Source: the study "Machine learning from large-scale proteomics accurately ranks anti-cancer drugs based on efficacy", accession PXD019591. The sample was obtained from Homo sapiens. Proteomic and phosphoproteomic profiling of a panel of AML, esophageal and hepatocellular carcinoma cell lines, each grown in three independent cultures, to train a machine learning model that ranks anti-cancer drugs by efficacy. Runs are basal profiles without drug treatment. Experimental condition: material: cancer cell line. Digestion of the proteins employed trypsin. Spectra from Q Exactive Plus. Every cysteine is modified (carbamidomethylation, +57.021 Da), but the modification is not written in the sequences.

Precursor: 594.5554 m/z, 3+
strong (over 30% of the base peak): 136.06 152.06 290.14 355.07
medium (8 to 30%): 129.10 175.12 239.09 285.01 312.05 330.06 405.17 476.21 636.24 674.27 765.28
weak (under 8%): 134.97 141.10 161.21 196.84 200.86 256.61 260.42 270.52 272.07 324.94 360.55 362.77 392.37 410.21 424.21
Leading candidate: KS(+79.97)DT(+79.97)NEWNKNDDR, highly likely
Formula: C65H102N22O33P2
Error: -0.6 ppm
Intensity explained: 16%
Backbone bonds with an ion: 3 of 12
Protein match: Ankycorbin (RAI14, Q9P0K7)
Protein positions: 10-22
Order not shown by the fragments: K1-N10
Matched peaks: {"y1": 175.12, "y2": 290.14, "y3": 405.17}